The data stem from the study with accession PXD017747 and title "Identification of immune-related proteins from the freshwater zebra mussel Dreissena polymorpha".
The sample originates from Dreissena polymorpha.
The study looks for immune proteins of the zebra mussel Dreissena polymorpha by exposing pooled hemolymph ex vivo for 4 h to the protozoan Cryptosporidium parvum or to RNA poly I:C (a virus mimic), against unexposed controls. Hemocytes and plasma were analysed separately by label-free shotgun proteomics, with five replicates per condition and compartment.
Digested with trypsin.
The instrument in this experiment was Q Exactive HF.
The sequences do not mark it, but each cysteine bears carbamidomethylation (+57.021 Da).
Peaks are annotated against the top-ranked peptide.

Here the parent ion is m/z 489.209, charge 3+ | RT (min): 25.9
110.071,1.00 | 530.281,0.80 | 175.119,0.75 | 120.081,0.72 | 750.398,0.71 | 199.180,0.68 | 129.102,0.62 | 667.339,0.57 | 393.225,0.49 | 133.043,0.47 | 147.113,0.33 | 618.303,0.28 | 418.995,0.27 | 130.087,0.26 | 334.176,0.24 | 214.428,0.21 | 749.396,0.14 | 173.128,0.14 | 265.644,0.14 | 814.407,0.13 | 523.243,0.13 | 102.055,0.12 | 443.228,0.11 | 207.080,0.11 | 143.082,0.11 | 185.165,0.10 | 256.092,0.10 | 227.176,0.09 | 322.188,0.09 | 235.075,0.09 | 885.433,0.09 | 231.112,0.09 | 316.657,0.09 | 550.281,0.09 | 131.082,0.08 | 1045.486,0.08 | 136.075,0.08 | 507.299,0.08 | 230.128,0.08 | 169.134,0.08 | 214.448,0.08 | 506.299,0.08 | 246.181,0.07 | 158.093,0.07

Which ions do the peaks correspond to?
  175.119 y(1) +R
  322.188 y(2) +F
  393.225 y(3) +A
  530.281 y(4) +H
  265.644 y(4) 2+
  667.339 y(5) +H
  334.176 y(5) 2+
  814.407 y(6) +F
  885.433 y(7) +A
  443.228 y(7) 2+
  1045.486 y(8) +C
  523.243 y(8) 2+
  235.075 b(2) +M[Oxidation]S
  158.093 y(1)-NH3
  207.080 a(2)
  102.055 Imm-E
  110.071 Imm-H
  120.081 Imm-F
  133.043 Imm-C(cam)

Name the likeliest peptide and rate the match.
* M[Oxidation]SGECAFHHAFR, probability 99%

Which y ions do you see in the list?
y1, y2, y3, y4, y5, y6, y7 and y8.